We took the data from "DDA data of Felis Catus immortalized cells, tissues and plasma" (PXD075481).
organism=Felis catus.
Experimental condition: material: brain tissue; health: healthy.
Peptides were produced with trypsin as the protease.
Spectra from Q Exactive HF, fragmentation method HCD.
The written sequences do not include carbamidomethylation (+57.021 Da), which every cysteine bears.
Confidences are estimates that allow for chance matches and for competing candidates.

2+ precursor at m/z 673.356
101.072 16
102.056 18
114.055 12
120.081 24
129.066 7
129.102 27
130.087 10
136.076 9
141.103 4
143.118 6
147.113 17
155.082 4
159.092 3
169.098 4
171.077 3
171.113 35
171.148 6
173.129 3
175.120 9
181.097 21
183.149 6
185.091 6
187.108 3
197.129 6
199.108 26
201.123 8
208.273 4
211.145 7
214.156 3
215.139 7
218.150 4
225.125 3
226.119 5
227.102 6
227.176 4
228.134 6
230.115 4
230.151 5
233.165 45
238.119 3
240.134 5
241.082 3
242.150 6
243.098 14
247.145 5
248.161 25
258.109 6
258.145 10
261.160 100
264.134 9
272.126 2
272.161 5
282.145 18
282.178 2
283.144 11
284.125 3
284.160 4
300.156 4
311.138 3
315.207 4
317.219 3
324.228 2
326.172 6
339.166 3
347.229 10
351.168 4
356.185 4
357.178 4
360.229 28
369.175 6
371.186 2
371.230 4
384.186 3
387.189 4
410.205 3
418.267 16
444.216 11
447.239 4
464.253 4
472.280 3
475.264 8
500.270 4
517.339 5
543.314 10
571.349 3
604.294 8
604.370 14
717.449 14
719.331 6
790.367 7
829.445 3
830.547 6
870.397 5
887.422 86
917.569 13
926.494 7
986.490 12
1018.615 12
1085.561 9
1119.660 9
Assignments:
m/z 175.120: y(1) +R
m/z 475.264: y(4) +AQT
m/z 719.331: y(6) +DE
m/z 790.367: y(7) +A
m/z 887.422: y(8) +P
m/z 444.216: y(8)++
m/z 986.490: y(9) +V
m/z 1085.561: y(10) +V
m/z 261.160: b(2) +LF
m/z 360.229: b(3) +V
m/z 351.168: y(6)-H2O++
m/z 870.397: y(8)-NH3
m/z 233.165: a(2)
m/z 284.125: internal PAD
m/z 101.072: immonium Q
m/z 102.056: immonium E
m/z 120.081: immonium F
Match: LFVVPADEAQTR
Estimated confidence: 0.99
Modified residues: none
Formula: C60H96N16O19
Cleavages seen: 7 of 11
Observed mass: 1344.697 Da
Order not shown by the fragments: L1-F2, D7-E8, A9-T11
Probable co-eluting peptide: GAPTTSLISVAVTK (2+), giving b(2) 129.066, y(1) 147.113, b(3) 226.119, y(2) 248.161, y(3) 347.229, y(4) 418.267, y(6) 604.370, y(7) 717.449, y(9) 917.569, y(10) 1018.615, y(11) 1119.660